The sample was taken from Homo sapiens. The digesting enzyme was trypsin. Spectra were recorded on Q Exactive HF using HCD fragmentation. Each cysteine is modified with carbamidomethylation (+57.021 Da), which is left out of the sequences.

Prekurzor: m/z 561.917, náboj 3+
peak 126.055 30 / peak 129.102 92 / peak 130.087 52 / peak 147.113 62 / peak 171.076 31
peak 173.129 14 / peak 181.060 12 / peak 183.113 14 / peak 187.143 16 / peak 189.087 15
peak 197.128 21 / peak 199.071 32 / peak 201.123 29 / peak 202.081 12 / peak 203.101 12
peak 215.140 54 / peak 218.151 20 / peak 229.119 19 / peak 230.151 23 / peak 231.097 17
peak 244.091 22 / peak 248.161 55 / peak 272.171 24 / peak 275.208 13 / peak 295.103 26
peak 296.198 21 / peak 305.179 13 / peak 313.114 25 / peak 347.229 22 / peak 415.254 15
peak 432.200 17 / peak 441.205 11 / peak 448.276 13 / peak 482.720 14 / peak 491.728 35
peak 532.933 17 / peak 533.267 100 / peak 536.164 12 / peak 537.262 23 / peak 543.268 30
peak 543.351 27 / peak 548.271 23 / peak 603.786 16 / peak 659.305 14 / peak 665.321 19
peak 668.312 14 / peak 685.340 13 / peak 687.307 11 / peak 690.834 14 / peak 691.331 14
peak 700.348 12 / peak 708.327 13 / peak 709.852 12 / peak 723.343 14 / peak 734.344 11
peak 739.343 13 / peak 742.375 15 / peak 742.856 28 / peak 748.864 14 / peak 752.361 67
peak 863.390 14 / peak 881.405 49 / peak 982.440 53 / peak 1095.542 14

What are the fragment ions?
147.113 is y1 +K; 275.208 is y2 +K; 665.321 is y5 +CET; 752.361 is y6 +S; 881.405 is y7 +E; 441.205 is y7²⁺; 982.440 is y8 +T; 491.728 is y8²⁺; 1095.542 is y9 +L; 548.271 is y9²⁺; 734.344 is y12²⁺ +NEE; 129.102 is y1-H2O; 130.087 is y1-NH3; 863.390 is y7-H2O; 432.200 is y7-H2O²⁺; 482.720 is y8-H2O²⁺; 603.786 is y10-H2O²⁺; 668.312 is y11-H2O²⁺; 199.071 is b2-H2O; 313.114 is b3-H2O; 189.087 is a2

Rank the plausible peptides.
ESNEELTESCETKK (very strong, 99%)

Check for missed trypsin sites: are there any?
Uncut after K13; total 1.

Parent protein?
Kininogen-1 (KNG1, P01042), residues 331 to 344.

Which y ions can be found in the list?
y1, y2, y5, y6, y7, y8, y9 and y12.

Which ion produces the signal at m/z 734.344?
That peak, m/z 734.344, is y12²⁺: the last 12 residues (NEELTESCETKK), charge 2+.